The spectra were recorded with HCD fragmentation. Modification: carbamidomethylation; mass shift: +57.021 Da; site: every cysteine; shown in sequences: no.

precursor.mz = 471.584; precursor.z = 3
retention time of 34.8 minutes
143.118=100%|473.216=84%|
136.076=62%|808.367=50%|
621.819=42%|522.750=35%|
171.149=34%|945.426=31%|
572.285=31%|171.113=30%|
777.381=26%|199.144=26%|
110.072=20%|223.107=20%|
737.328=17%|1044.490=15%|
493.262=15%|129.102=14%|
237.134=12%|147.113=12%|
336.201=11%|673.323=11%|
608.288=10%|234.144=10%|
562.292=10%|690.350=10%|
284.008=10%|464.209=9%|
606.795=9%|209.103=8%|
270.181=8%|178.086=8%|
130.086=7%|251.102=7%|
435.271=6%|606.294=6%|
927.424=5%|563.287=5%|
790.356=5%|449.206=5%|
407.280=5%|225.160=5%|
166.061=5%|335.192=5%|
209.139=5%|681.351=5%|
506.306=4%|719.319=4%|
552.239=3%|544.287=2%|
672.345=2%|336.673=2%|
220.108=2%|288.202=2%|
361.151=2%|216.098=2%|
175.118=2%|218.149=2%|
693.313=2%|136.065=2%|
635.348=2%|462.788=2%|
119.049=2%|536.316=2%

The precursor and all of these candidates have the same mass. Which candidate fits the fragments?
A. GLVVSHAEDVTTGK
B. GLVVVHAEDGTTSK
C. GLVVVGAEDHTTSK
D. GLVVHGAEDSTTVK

B: GLVVVHAEDGTTSK. b and y ions that find a matching peak: 7 for A, 15 for B, 11 for C and 8 for D.

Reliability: very high, 99%
Peak labels:
143.118 → a2
473.216 → y9++
808.367 → y8
621.819 → y12++
522.750 → y10++
171.149 → internal VV-CO
945.426 → y9
572.285 → y11++
171.113 → b2
199.144 → internal VV
110.072 → immonium H
737.328 → y7
1044.490 → y10
493.262 → y5
129.102 → y1-H2O
237.134 → internal VH
147.113 → y1
336.201 → internal VVH
608.288 → y6
234.144 → y2
464.209 → y9-H2O++
209.103 → internal HA
270.181 → b3
130.086 → y1-NH3
435.271 → internal VVVH
790.356 → y8-H2O
335.192 → y3
209.139 → internal VH-CO
719.319 → y7-H2O